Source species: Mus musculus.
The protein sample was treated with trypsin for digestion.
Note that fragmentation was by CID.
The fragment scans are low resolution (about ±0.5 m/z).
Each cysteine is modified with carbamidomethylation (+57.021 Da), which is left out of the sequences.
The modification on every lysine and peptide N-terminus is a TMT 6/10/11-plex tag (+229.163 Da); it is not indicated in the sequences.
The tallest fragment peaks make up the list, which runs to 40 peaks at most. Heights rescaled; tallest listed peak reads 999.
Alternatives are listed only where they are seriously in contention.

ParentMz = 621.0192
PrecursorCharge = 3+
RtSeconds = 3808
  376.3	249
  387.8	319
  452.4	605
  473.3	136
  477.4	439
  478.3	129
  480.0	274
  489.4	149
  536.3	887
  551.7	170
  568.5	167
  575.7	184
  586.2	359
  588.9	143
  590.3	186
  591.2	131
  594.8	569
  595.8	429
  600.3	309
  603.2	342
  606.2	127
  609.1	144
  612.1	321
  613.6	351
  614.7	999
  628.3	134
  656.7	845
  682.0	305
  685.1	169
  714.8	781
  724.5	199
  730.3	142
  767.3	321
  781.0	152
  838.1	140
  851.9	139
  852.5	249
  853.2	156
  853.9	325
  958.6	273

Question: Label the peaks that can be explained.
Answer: 376.3: y1, 489.4: y2, 387.8: y4^2+, 452.4: y5^2+, 588.9: y8^2+, 682.0: y10^2+, 781.0: y12^2+, 958.6: b8, 480.0: b8^2+, 609.1: b10^2+

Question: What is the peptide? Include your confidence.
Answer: AVVDAASDEERLK
Probability: 99%

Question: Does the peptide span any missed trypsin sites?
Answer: 1 altogether: after R11.

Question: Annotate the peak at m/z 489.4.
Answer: The signal at m/z 489.4 corresponds to y2, namely the last 2 residues (LK), charge 1+.